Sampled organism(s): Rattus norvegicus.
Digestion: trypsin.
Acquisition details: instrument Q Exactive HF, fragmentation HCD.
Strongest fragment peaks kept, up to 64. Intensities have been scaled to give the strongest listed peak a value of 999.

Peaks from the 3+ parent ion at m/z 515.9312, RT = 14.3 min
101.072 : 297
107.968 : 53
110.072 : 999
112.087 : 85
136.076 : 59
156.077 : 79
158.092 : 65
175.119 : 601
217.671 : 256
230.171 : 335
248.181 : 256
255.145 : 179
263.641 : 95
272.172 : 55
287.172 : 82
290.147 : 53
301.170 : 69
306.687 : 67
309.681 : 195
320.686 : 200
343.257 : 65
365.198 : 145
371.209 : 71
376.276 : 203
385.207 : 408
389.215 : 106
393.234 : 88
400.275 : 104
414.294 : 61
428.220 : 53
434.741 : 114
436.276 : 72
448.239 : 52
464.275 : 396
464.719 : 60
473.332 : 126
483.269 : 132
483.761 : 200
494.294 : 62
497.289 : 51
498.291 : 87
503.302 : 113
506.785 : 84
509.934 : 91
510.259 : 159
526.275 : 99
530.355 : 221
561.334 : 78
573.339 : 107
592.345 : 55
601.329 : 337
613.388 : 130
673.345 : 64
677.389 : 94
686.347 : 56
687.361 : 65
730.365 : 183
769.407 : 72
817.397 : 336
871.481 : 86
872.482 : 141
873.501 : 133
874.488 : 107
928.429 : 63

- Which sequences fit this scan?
  (tmt)-YAHQSGFHVDR (99%)

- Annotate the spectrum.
  110.072	imm. H
175.119	y1
464.275	b2
601.329	b3
817.397	y7
230.171	whole tag
101.072	imm. Q
730.365	y6
510.259	prec-NH3(3+)
365.198	b4(2+)
573.339	a3
389.215	y3
526.275	y4
263.641	y4(2+)
509.934	prec-H2O(3+)
393.234	b1
112.087	imm. R-NH3
436.276	a2
371.209	y3-H2O
301.170	b3(2+)
158.092	y1-NH3
673.345	y5
928.429	y8-NH3
464.719	y8-NH3(2+)
136.076	imm. Y
428.220	b6-H2O(2+)
290.147	y2
Apparently also in the isolation window: (tmt)-ATTHEVM(ox)GPK(tmt), 3+, precursor 515.62. Ions: y1 376.276, y2 473.332, b3 503.302, y3 530.355, y4 677.389, b5 769.407